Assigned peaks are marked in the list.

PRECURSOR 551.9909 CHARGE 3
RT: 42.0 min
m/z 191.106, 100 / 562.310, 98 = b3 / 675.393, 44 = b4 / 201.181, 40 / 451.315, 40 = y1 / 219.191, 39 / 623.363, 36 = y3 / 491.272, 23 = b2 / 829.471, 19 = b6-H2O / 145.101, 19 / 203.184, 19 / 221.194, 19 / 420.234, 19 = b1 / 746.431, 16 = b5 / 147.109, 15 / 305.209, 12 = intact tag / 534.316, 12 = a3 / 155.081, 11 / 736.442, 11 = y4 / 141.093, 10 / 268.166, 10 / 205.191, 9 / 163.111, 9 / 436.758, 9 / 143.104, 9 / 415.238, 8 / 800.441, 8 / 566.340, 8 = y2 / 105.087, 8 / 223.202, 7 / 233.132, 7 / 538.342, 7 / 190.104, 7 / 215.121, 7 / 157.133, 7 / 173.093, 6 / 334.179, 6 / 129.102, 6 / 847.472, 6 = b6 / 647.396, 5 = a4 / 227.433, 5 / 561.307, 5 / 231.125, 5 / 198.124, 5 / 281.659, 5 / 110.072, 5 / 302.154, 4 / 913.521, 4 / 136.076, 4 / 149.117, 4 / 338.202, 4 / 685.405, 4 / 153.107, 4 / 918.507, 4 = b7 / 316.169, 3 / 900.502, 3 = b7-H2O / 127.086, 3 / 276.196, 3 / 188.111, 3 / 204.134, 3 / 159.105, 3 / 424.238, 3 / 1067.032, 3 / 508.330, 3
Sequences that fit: {"[iTRAQ8plex]-DAALATALGDK[iTRAQ8plex]": 0.99}
PTMs: an iTRAQ 8-plex tag on the N-terminus and an iTRAQ 8-plex tag on K11; Formula: C58[13C]14H124N18[15N]2O23; Precursor mass error: -3.0 ppm; Backbone bonds with an ion: 10 of 10; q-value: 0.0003; Residues whose order the peaks leave open: none

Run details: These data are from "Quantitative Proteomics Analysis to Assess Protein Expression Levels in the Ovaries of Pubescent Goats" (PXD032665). Derived from Capra hircus. The digesting enzyme was trypsin. The instrument in this experiment was Q Exactive HF.